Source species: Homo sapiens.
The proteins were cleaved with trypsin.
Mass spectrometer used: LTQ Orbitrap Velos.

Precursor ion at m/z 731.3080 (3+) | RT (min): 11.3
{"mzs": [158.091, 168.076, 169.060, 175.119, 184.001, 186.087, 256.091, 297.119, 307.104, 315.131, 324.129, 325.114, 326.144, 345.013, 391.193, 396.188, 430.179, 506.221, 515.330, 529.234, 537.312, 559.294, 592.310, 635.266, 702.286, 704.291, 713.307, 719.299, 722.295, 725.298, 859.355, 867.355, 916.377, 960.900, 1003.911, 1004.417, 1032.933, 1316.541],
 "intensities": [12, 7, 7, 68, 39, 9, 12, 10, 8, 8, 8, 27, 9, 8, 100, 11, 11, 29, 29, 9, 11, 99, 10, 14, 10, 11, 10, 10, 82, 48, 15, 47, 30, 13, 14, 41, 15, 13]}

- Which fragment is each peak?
  175.119 y1+ +R
391.193 y3+ +SE
506.221 y4+ +D
635.266 y5+ +E
722.295 y6+ +S
859.355 y7+ +H
430.179 y7++
916.377 y8+ +G
702.286 y12++
867.355 y15++ +SQD
1003.911 y18++ +SSV
186.087 b2+ +QG
704.291 y6-H2O+
168.076 b2-H2O+
169.060 b2-NH3+
256.091 b3-NH3+
1316.541 b13-NH3+
158.091 a2+
725.298 precursor-H2O+++
324.129 int EGH

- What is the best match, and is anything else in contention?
  - QGSSVSQDRDSEGHSEDSER (confidence 0.99)

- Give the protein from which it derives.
  Filaggrin (FLG, P20930), residues 1590 to 1609.

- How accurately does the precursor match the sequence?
  The error is +0.5 ppm, given a calculated m/z of 731.3076.